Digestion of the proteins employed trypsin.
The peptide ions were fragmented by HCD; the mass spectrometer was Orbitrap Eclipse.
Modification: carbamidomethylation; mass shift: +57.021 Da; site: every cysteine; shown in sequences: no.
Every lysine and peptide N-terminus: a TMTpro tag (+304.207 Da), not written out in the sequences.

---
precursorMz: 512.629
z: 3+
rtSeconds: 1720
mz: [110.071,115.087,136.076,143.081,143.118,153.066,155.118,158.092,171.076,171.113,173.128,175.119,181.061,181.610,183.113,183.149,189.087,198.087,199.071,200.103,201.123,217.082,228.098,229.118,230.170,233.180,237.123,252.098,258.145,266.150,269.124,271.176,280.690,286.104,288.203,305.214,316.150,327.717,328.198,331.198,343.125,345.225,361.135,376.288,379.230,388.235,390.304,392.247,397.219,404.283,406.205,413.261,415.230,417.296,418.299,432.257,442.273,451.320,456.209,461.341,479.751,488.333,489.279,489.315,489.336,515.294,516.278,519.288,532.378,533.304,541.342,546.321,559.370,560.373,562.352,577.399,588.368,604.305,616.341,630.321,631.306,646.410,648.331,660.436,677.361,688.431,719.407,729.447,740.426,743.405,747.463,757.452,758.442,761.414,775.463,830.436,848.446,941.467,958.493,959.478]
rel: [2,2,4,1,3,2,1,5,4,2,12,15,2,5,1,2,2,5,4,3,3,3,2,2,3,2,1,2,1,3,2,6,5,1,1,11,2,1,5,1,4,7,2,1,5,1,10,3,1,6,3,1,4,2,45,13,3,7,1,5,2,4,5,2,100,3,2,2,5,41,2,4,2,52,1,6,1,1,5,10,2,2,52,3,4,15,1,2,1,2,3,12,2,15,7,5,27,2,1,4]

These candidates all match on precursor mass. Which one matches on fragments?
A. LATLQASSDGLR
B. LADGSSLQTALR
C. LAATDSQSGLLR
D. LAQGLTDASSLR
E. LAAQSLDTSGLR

E. Matched ions (b and y): 5 for A, 4 for B, 5 for C, 6 for D and 13 for E.

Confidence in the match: near certain, 99%
Ions assigned: b2 489.336; y6 648.331; b3 560.373; b1 418.299; y5 533.304; y8 848.446; b4 688.431; y7 761.414; y1 175.119; y4 432.257; b5-H2O 757.452; SL-CO internal 173.128; tag ion 305.214; a1 390.304; y6-H2O 630.321; y3 345.225; b5 775.463; y2-NH3 271.176; a3 532.378; y3-NH3 328.198; y1-NH3 158.092; a2 461.341; y8-H2O 830.436; TS-H2O internal 171.076; y9-NH3 959.478; y4-NH3 415.230; DT-H2O internal 199.071; SL internal 201.123; AQ internal 200.103; a4 660.436; y5-H2O 515.294; GL-CO internal 143.118; DT internal 217.082; b5-NH3 758.442; y6-NH3 631.306; DTSG internal 361.135; y7-H2O 743.405; y9-H2O++ 479.751; LD internal 229.118; TS internal 189.087; y5-NH3 516.278; SLD internal 316.150; AA-CO internal 115.087; GL internal 171.113; AA internal 143.081; SL-H2O internal 183.113; y2 288.203; SGL internal 258.145; y9-H2O 958.493